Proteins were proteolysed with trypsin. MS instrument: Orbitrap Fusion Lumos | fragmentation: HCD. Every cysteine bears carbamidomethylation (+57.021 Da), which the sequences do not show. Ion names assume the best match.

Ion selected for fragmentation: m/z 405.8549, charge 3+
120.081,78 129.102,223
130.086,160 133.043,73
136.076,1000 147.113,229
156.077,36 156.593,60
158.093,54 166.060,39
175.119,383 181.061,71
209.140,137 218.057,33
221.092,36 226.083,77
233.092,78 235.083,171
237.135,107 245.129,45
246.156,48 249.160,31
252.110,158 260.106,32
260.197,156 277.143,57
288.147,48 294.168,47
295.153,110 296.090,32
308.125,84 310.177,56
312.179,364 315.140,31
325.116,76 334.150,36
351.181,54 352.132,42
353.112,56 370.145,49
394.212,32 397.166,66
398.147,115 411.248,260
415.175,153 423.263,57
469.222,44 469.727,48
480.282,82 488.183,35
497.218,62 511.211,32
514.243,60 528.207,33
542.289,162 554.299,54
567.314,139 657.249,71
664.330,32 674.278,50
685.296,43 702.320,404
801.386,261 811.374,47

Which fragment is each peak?
175.119 [y(1) +R] | 312.179 [y(2) +H] | 156.593 [y(2)++] | 411.248 [y(3) +V] | 542.289 [y(4) +M] | 702.320 [y(5) +C] | 801.386 [y(6) +V] | 469.727 [y(7)++ +H] | 415.175 [b(3) +YNH] | 514.243 [b(4) +V] | 674.278 [b(5) +C] | 158.093 [y(1)-NH3] | 294.168 [y(2)-H2O] | 295.153 [y(2)-NH3] | 685.296 [y(5)-NH3] | 260.106 [b(2)-H2O] | 397.166 [b(3)-H2O] | 398.147 [b(3)-NH3] | 497.218 [b(4)-NH3] | 657.249 [b(5)-NH3] | 209.140 [int. HV-CO] | 237.135 [int. HV] | 252.110 [int. NH] | 351.181 [int. NHV] | 511.211 [int. NHVC] | 528.207 [int. HVCM] | 133.043 [immonium C(cam)] | 136.076 [immonium Y]

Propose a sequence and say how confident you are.
YNHVCMVHR (prob. 99%)

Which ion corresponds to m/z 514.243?
m/z 514.243 is labelled b(4), which refers to the first 4 residues (YNHV), charge 1+.

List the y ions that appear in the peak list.
y1, y2, y3, y4, y5, y6 and y7.